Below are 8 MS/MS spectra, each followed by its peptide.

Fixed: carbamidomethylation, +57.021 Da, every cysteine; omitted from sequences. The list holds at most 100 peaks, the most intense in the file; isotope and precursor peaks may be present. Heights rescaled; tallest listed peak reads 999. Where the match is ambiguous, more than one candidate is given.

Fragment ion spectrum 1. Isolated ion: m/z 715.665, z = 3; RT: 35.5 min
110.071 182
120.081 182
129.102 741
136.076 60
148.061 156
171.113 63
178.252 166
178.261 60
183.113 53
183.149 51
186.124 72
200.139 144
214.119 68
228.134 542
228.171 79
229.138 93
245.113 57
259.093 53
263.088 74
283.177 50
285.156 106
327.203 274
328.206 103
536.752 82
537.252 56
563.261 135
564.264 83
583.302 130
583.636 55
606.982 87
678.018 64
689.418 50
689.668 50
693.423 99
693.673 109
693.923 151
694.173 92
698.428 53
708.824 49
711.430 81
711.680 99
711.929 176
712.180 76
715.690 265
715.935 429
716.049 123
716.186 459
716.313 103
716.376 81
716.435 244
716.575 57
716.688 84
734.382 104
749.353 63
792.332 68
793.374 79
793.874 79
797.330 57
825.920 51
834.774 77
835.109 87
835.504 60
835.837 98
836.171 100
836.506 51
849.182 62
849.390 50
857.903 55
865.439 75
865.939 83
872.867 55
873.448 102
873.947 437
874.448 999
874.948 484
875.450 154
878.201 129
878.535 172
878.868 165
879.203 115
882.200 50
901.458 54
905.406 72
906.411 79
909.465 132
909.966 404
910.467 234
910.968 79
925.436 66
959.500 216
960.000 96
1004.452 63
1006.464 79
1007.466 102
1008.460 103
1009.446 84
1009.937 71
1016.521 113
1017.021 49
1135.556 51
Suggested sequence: LGNM[Oxidation]QGLVEDFKNKYEDE
Conf.: near certain, 99%
Bonds covered: 8 of 17
Fragment assignments:
120.081  imm. F
148.061  y1
285.156  b3
536.752  y8(2+)
793.374  y13(2+)
793.874  y13(2+) 13C
263.088  y2
925.436  y7
171.113  b2
136.076  imm. Y
797.330  y6
537.252  y8(2+) 13C

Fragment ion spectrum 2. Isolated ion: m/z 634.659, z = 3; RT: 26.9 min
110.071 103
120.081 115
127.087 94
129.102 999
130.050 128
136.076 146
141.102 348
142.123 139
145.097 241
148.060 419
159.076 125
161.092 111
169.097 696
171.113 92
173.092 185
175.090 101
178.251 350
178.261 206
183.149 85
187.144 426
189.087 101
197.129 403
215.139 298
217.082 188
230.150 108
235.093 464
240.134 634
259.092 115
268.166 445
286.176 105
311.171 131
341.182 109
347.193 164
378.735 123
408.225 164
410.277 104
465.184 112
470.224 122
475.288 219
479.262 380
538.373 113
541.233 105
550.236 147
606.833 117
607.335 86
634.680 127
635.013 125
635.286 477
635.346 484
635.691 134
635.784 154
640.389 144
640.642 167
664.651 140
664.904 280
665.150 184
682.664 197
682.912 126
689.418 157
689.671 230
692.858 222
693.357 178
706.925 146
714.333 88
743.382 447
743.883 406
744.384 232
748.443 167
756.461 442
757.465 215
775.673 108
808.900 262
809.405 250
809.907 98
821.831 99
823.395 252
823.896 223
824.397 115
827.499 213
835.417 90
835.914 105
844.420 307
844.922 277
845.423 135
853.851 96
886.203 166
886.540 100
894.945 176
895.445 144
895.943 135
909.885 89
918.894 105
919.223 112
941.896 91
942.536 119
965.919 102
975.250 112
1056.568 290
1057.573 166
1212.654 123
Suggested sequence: ITAMTGDGVNDAPALKKAE
Conf.: near certain, 99%
Bonds covered: 12 of 18
Fragment assignments:
240.134  internal APA
743.382  y15(2+)
268.166  b3-18
756.461  y7
187.144  a2
148.060  y1
743.883  y15(2+) 13C
197.129  b2-18
844.420  y17(2+)
215.139  b2
1056.568  y10
844.922  y17(2+) 13C
808.900  y16(2+)
809.405  y16(2+) 13C
744.384  y15(2+) 13C2
692.858  y14(2+)
475.288  y4
757.465  y7 13C
827.499  y8
693.357  y14(2+) 13C
894.945  y18(2+)
1057.573  y10 13C
347.193  y3
895.445  y18(2+) 13C
895.943  y18(2+) 13C2
845.423  y17(2+) 13C2
130.050  y1-18
378.735  y7(2+)
1212.654  y12
606.833  y12(2+)
538.373  internal PALKK
835.914  y17-17(2+)
286.176  b3
410.277  internal PALK
809.907  y16(2+) 13C2
835.417  y17-18(2+)
607.335  y12(2+) 13C

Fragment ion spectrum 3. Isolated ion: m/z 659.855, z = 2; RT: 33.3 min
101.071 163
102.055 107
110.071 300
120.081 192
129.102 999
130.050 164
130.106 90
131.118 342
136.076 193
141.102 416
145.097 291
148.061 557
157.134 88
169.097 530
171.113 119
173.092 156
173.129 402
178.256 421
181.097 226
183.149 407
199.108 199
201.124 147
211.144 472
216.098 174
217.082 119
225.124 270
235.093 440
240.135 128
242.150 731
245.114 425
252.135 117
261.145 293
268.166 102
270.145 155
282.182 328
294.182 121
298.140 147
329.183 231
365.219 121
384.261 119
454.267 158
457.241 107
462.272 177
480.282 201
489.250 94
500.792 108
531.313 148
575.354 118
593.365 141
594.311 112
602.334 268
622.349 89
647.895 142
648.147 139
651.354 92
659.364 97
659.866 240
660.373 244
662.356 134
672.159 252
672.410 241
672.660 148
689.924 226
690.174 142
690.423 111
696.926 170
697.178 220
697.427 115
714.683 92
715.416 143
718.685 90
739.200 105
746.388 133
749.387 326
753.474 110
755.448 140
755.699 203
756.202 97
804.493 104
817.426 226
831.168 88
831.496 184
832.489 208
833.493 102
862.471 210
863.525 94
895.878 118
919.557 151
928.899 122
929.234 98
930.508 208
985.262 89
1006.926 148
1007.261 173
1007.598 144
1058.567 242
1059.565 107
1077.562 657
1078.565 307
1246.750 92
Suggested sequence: LQSQLSMKAALE
Conf.: near certain, 99%
Bonds covered: 8 of 11
Fragment assignments:
242.150  b2
1077.562  y10
148.061  y1
749.387  y7
1078.565  y10 13C
261.145  y2
225.124  b2-17
1058.567  b10
329.183  b3
862.471  y8
130.050  y1-18
101.071  imm. Q
531.313  y5
662.356  y6
384.261  internal KAAL
594.311  y11-18(2+)
457.241  b4
102.055  imm. E
1059.565  b10 13C

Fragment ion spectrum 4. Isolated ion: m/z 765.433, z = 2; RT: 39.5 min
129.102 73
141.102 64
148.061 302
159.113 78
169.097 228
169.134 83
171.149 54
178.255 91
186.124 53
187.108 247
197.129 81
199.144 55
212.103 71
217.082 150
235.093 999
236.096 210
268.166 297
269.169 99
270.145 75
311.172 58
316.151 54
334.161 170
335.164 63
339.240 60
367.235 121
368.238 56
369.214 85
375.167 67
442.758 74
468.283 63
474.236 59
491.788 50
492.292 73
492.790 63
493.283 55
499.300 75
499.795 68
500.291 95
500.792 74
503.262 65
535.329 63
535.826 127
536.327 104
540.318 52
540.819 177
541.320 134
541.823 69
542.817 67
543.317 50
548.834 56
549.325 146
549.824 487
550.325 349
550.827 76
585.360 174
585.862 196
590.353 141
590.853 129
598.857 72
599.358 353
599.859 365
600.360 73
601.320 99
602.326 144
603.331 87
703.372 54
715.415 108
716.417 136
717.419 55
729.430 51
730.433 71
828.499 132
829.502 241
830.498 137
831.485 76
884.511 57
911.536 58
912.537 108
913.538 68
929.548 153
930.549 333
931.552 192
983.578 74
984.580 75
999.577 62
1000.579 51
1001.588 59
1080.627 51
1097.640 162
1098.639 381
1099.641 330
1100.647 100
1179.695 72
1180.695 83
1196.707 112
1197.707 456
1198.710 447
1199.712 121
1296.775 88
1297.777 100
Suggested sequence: VPNYKLITPAVVSE
Conf.: near certain, 99%
Bonds covered: 11 of 13
Fragment assignments:
235.093  y2
148.061  y1
268.166  internal PAV
236.096  y2 13C
334.161  y3
1097.640  b10
929.548  b8
217.082  y2-18
549.325  b10(2+)
602.326  b5
828.499  b7
367.235  internal PAVV
1196.707  b11
715.415  b6
601.320  y6
269.169  internal PAV 13C
603.331  b5 13C
369.214  internal TPAV
169.134  a2
197.129  b2
270.145  internal TPA
598.857  b11(2+)
375.167  internal PNY
503.262  internal PNYK
335.164  y3 13C
474.236  b4
311.172  b3
911.536  b8-18
368.238  internal PAVV 13C
316.151  y3-18
540.318  b10-18(2+)
729.430  internal PNYKLI

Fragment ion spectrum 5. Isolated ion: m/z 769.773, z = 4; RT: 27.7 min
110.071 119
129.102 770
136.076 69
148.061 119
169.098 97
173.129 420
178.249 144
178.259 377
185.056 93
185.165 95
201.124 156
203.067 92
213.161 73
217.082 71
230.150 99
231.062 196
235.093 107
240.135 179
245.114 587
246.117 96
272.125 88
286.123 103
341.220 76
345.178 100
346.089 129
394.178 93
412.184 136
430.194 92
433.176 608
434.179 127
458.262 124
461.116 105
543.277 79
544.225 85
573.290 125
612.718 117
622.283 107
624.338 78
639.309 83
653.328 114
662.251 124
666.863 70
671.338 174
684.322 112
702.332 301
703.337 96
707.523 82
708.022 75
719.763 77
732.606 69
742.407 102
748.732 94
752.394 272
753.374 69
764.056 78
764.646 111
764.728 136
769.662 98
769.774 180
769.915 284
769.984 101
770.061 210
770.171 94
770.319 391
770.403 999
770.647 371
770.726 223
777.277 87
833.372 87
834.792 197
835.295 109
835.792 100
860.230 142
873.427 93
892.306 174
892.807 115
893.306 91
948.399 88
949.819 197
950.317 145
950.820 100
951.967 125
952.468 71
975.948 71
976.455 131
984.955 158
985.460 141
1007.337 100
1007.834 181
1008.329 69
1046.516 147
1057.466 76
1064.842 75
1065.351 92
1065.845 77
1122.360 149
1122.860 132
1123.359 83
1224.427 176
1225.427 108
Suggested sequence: TKDLDEMDDDDDDDDVGDHDDDHPGME
Conf.: near certain, 99%
Bonds covered: 17 of 26
Fragment assignments:
433.176  y4
702.332  b6
834.792  y15(2+)
949.819  y17(2+)
1007.834  y18(2+) 13C
769.774  prec(4+)
1224.427  y11
892.306  y16(2+)
1122.360  y20(2+)
950.317  y17(2+) 13C
1122.860  y20(2+) 13C
346.089  internal DDD
434.179  y4 13C
573.290  b5
662.251  y12(2+)
458.262  b4
148.061  y1
110.071  imm. H
612.718  y11(2+)
892.807  y16(2+) 13C
684.322  b6-18
835.295  y15(2+) 13C
1225.427  y11 13C
461.116  internal DDDD
286.123  internal PGM
950.820  y17(2+) 13C2
345.178  b3
1007.337  y18(2+)
835.792  y15(2+) 13C2
230.150  b2
703.337  b6 13C
1065.351  y19(2+) 13C
893.306  y16(2+) 13C2
948.399  b8
272.125  internal DVG
777.277  y14(2+)
833.372  b7
1123.359  y20(2+) 13C2
719.763  y13(2+)
1065.845  y19(2+) 13C2
1064.842  y19(2+)
1008.329  y18(2+) 13C2

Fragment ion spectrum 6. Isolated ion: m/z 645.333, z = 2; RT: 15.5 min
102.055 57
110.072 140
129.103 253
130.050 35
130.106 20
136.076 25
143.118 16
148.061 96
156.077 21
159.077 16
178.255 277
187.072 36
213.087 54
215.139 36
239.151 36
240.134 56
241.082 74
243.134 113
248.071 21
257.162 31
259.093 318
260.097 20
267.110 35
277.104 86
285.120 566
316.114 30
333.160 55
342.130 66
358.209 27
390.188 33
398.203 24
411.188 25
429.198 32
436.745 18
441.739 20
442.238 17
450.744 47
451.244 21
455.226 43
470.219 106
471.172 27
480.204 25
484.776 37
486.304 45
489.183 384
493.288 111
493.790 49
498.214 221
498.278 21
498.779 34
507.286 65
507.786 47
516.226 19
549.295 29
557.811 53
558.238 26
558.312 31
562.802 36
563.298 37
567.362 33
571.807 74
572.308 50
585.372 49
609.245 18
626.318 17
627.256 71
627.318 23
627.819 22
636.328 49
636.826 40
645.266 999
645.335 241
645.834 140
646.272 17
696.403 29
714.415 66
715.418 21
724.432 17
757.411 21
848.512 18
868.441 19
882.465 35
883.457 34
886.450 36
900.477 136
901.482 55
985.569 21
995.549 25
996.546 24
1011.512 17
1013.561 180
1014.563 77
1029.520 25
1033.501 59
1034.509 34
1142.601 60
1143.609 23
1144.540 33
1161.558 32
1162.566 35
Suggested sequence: KQTKVEGELEE
Conf.: near certain, 99%
Bonds covered: 9 of 10
Fragment assignments:
259.093  y2-18
645.335  prec(2+)
1013.561  b9
645.834  prec(2+) 13C
900.477  b8
148.061  y1
277.104  y2
1014.563  b9 13C
571.807  b10(2+)
714.415  b6
507.286  b9(2+)
1142.601  b10
1033.501  y9
102.055  imm. E
240.134  b2-17
901.482  b8 13C
572.308  b10(2+) 13C
585.372  b5
636.328  prec-18(2+)
450.744  b8(2+)
507.786  b9(2+) 13C
486.304  b4
636.826  prec-18(2+) 13C
563.298  b10-17(2+)
239.151  b2-18
562.802  b10-18(2+)
882.465  b8-18
130.050  y1-18
1162.566  y10 13C
883.457  b8-17
1034.509  y9 13C
567.362  b5-18
1144.540  y10-17
390.188  y3
1161.558  y10
429.198  internal EGEL
257.162  b2
316.114  internal EGE
696.403  b6-18
358.209  b3
558.238  y5-18
995.549  b9-18
996.546  b9-18 13C
1143.609  b10 13C
715.418  b6 13C
498.278  b9-18(2+)
985.569  a9
451.244  b8(2+) 13C
441.739  b8-18(2+)
260.097  y2-18 13C
442.238  b8-18(2+) 13C

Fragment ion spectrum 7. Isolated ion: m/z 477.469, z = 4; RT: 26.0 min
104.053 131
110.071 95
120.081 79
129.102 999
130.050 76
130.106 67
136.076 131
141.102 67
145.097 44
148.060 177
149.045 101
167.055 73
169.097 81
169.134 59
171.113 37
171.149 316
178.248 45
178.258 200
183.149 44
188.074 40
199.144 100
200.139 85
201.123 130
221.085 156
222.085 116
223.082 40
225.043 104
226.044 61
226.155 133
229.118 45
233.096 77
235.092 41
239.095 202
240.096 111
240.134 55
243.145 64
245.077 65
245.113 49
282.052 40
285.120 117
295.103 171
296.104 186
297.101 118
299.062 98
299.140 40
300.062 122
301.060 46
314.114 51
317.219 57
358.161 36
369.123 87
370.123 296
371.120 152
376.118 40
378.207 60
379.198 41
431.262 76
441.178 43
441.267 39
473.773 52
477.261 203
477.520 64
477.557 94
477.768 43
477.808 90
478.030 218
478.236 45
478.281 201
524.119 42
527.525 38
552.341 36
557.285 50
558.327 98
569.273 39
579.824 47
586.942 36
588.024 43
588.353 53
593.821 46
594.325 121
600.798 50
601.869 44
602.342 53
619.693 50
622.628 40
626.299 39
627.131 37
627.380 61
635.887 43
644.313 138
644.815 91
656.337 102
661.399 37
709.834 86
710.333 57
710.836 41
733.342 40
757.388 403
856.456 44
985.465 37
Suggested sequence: MEDLMSSKDDVGKSVHE
Conf.: near certain, 99%
Bonds covered: 10 of 16
Fragment assignments:
148.060  y1
644.313  y12(2+)
104.053  imm. M
285.120  y2
656.337  y6
110.071  imm. H
644.815  y12(2+) 13C
709.834  y13(2+)
233.096  a2
130.050  y1-18
378.207  y7(2+)
710.333  y13(2+) 13C
600.798  y11(2+)
557.285  y10(2+)
710.836  y13(2+) 13C2
376.118  b3
985.465  y9

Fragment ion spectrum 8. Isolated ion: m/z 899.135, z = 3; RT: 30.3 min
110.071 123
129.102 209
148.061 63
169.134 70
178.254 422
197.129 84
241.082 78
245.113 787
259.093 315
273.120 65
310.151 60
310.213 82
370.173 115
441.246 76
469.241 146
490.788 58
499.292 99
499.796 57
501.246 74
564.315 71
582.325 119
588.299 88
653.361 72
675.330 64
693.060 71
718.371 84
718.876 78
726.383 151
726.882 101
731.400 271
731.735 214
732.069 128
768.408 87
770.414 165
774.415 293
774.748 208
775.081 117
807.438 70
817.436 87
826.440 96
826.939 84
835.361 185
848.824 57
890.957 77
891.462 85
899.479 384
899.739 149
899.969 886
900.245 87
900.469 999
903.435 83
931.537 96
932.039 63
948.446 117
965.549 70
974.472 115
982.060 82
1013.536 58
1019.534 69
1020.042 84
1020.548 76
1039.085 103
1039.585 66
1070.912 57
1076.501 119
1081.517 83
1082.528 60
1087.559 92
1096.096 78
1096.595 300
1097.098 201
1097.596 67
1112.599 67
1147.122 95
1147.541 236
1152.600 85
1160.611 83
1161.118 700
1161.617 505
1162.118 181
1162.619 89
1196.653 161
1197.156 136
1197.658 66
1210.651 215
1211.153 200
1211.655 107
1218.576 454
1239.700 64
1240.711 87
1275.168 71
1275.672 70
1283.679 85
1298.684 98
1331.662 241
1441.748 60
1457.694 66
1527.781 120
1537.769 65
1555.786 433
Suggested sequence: LVRSQADKVIEPRAPSLTNDEVEE
Conf.: very likely, 90%
Bonds covered: 6 of 23
Fragment assignments:
259.093  y2-18
770.414  b7
499.292  b9(2+)
1240.711  b11 13C
1160.611  b21(2+)
1096.096  b20(2+)
441.246  b8-17(2+)
1239.700  b11
148.061  y1
499.796  b9(2+) 13C

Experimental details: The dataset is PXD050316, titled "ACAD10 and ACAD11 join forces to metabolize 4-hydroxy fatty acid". The specimen is from Homo sapiens. Sample conditions: material: cell lysate affinity pull-down; extract: anti-HA pull-down. The digestion used Glu-C. Which instrument and fragmentation? Orbitrap Fusion Lumos and HCD.